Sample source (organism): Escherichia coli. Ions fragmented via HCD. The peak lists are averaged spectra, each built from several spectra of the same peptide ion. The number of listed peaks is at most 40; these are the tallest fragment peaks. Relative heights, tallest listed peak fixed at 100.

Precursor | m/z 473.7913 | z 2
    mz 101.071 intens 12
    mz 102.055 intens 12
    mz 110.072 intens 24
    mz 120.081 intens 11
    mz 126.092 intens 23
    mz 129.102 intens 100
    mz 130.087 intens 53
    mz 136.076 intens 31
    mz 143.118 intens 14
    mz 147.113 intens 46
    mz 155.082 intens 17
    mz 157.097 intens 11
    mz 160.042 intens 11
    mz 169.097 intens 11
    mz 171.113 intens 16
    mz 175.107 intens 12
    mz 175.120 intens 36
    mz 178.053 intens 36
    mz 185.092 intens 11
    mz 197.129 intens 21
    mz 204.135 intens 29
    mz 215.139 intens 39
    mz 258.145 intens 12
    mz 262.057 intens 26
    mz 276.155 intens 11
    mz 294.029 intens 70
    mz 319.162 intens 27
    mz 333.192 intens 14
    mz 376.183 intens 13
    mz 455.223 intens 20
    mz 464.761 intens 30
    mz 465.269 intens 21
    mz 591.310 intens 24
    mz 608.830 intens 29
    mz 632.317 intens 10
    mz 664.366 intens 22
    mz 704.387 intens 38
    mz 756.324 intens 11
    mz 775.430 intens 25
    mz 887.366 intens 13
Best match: KIM[Oxidation]LVAQK
How sure: 60%
Marked peaks:
101.07  imm. Q
129.10  y1-H2O
130.09  y1-NH3
147.11  y1
258.15  y2-NH3
465.27  prec-NH3^2+